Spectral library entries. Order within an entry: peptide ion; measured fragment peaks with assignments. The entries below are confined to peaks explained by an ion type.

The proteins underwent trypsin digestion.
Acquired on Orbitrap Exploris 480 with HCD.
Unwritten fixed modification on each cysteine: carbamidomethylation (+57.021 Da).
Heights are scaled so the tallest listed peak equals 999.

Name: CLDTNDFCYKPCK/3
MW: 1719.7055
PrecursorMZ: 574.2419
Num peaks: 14
120.080 200 immonium F
129.102 397 y1-18
130.086 317 y1-17
133.044 450 a1
136.076 58 immonium Y
147.113 719 y1
246.126 423 a2
274.122 93 b2
289.133 101 y2-18
290.117 57 y2-17
307.143 999 y2
389.148 106 b3
404.196 189 y3
855.377 75 y6
Estimated probability: 0.99

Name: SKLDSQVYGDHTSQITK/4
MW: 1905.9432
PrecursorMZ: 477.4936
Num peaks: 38
101.071 133 immonium Q
110.071 134 immonium H
129.102 671 y1-18
130.086 104 y1-17
136.076 551 immonium Y
147.113 192 y1
203.066 46 internal DS
216.097 43 internal SQ
216.134 141 b2
229.117 55 internal LD
230.150 42 y2-18
248.160 208 y2
310.115 42 internal GDH
311.208 48 b3-18
321.166 63 b6-18^2
321.662 46 b6-17^2
329.219 45 b3
330.173 45 b6^2
398.716 53 y7-18^2
407.724 143 y7^2
444.249 101 b4
465.238 80 y8^2
484.744 130 y9-18^2
493.748 442 y9^2
513.265 67 b5-18
531.278 82 b5
566.274 205 y10-18^2
575.280 999 y10^2
624.814 269 y11^2
641.325 66 b6-18
642.311 94 b6-17
659.335 258 b6
677.383 175 y6
680.331 144 y12-17^2
741.383 46 b7-17
758.403 71 b7
814.440 50 y7
986.485 110 y9
Estimated probability: 0.99